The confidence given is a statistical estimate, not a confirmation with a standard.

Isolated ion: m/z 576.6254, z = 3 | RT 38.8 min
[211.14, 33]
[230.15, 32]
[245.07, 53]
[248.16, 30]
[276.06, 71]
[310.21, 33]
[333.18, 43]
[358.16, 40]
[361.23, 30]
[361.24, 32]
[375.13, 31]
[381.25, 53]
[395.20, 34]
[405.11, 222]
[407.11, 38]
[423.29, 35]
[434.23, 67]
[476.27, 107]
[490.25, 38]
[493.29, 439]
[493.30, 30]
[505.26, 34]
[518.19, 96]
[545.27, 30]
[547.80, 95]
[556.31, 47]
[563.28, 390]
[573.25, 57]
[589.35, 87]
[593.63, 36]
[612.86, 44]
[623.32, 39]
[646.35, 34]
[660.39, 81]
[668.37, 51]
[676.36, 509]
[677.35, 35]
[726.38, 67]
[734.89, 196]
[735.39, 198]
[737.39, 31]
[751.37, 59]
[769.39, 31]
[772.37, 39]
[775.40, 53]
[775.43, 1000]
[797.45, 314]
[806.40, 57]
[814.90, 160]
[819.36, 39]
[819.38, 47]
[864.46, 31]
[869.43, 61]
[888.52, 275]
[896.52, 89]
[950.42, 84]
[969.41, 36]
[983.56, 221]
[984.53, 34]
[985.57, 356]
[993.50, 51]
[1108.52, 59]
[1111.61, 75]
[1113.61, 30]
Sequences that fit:
* VC(cam)DEIQSVHAIDLTK (99%)
Modified residues: carbamidomethylation on C2
Elemental formula: C73H122N20O26S
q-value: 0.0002
Taxon: Candidatus Lokiarchaeum
Order taken from the database: T14-K15
What each peak is:
y7: 797.45
int. C(cam)DE: 405.11
y9: 983.56
y13^2+ isotope: 735.39
y13^2+: 734.89
y14^2+: 814.90
y4: 476.27
int. C(cam)DEI: 518.19
y10-NH3^2+: 547.80
y8: 896.52
y5: 589.35
y6: 660.39
y10: 1111.61
y13-NH3^2+: 726.38
y14-NH3^2+: 806.40
y12-H2O^2+: 668.37
y10^2+: 556.31
y11^2+: 612.86
int. DEI: 358.16
y3: 361.24
y2-H2O: 230.15
b3: 375.13
y2: 248.16

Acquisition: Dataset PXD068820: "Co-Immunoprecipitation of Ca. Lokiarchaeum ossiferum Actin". Taxon: Candidatus Lokiarchaeum ossiferum. Recorded for this sample: material: formaldehyde-crosslinked cell lysate; treatment: IgG beads (control); extract: immunoprecipitation, on-bead digest. Digestion: trypsin. The instrument in this experiment was timsTOF HT.